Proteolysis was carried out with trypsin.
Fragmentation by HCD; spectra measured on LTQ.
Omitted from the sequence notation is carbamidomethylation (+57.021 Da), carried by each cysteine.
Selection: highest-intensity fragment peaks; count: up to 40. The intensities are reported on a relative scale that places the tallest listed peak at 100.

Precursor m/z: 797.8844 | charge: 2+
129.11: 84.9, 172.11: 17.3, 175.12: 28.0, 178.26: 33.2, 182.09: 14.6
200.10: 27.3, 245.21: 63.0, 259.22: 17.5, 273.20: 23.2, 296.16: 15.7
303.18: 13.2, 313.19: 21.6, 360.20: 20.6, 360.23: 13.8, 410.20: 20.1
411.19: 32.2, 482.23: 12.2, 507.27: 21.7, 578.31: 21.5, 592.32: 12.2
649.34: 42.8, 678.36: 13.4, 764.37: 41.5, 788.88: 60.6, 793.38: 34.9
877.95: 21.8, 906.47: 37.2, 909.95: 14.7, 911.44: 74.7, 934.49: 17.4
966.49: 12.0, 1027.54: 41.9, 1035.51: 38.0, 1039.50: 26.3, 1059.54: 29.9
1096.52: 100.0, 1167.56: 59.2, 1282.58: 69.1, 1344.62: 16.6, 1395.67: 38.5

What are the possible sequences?
QALDAGQFDAAFGGAR
P(correct): 0.99

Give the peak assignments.
172.11: a2+, 175.12: y1+, 182.09: b2-H2O+, 200.10: b2+, 296.16: b3-NH3+, 303.18: y3+, 313.19: b3+, 360.20: y4+, 410.20: b4-H2O+, 411.19: b4-NH3+, 482.23: b5-NH3+, 507.27: y5+, 578.31: y6+, 649.34: y7+, 764.37: y8+, 788.88: precursor-H2O++, 911.44: y9+, 1039.50: y10+, 1096.52: y11+, 1167.56: y12+, 1282.58: y13+, 1395.67: y14+

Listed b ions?
b2 and b3.

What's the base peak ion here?
It is y11+ at m/z 1096.52: the last 11 residues (GQFDAAFGGAR), charge 1+.

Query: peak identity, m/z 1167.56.
Peak m/z 1167.56 -> y12+: the last 12 residues (AGQFDAAFGGAR), charge 1+.

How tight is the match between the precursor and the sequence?
Error +0.4 ppm vs. calculated m/z 797.8841.